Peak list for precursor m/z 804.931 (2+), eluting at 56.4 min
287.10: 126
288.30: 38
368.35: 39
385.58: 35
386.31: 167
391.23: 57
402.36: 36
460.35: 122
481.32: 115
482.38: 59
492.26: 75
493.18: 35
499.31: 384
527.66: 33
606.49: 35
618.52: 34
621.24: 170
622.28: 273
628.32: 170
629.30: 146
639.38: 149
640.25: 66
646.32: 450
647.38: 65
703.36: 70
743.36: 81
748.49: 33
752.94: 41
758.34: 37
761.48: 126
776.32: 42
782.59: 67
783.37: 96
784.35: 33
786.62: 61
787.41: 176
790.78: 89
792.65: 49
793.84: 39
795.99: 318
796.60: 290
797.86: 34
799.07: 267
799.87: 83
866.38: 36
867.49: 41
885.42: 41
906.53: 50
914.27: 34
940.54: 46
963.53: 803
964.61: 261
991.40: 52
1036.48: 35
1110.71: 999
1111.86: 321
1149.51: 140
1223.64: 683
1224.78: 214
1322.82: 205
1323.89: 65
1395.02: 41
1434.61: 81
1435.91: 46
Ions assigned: y4 at 460.35 | y6 +GW at 703.36 | y7 +Y at 866.38 | y8 +P at 963.53 | y9 +F at 1110.71 | y10 +I at 1223.64 | y11 +V at 1322.82 | b3 +NTA at 287.10 | b4 +V at 386.31 | b5 +I at 499.31 | b7 +FP at 743.36 | b8 +Y at 906.53 | b10 +GW at 1149.51 | b13 +TAL at 1434.61 | b4-18 at 368.35 | b5-18 at 481.32 | a6 at 618.52 | b6-18 or y5-18 at 628.32 | y5 or b6 at 646.32 | precursor-18(2+) at 795.99 | y8 13C at 964.61 | y9 13C at 1111.86 | y10 13C at 1224.78 | y11 13C at 1323.89
Best hit: NTAVIFPYGWTALR [tentative]; NTAVIFPYGWTAIR [tentative]
The sequence fits with Ile and with Leu.
Observed mass: 1607.847 Da

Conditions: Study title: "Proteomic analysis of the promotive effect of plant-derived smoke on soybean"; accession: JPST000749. Sample conditions: organism: Glycine max (soybean). Digestion: trypsin. The data come from LTQ Orbitrap. The fragment scans are low resolution (about ±0.5 m/z).